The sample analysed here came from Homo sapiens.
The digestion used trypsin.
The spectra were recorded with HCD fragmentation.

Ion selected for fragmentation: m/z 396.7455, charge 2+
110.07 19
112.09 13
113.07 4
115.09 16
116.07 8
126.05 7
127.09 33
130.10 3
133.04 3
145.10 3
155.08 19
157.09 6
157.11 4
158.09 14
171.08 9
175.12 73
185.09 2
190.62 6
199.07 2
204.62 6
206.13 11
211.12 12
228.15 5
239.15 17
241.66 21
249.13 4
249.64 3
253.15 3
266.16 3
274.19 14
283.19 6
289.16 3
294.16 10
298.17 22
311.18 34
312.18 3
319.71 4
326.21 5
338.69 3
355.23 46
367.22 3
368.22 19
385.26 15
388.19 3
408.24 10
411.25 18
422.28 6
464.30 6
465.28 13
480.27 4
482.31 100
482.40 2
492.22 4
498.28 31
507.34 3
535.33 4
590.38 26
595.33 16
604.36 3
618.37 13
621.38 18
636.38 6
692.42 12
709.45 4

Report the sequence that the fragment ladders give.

Precursor m/z 396.7455, charge 2+, neutral mass 791.476 Da.

Stepping through the y ions from the C-terminus, beginning from water plus a proton (19.018):
y1 175.12: +156.10 = R
y3 385.26: +210.14 = a gap that may be L/I + P (this step gives no order)
y4 482.31: +97.05 = P
y6 709.45: +227.14 = a gap that may be A + R, or L/I + N, or Q + V (this step gives no order)
From the last y ion to the whole peptide (MH+): 83.03 = T(-18.01)

The b series goes from the N-terminus, and its starting value is a proton (1.007):
b2 155.08: +154.07 = a gap that may be G + P (this step gives no order)
b3 311.18: +156.10 = R
b4 408.24: +97.06 = P
b6 618.37: +210.13 = a gap that may be L/I + P (this step gives no order)
MH+ minus water minus the last b ion: 156.10 = R

b 155.08 plus y 709.45 differs from the neutral mass plus two protons by 71.04 = A

Together the steps give T(-18.01)ARP<gap 210.13>R, with each open stretch written as its mass.

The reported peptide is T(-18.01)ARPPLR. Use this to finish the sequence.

The gap of 210.13 is PL, calculated 210.137.
Total: 791.477 Da calculated, 791.476 Da from the precursor.

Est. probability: 90%
Fragment annotation: imm R-NH3 = 112.09, a2 = 127.09, b2 = 155.08, y1-H2O = 157.11, y1-NH3 = 158.09, y1 = 175.12, b4^2 = 204.62, internal AR = 228.15, y4^2 = 241.66, b5^2 = 253.15, a3 = 283.19, b3-NH3 = 294.16, b3 = 311.18, y5^2 = 319.71, y6^2 = 355.23, y3 = 385.26, b4 = 408.24, y4-H2O = 464.30, y4-NH3 = 465.28, y4 = 482.31, a6 = 590.38, b6 = 618.37, y5-NH3 = 621.38, y6-NH3 = 692.42, y6 = 709.45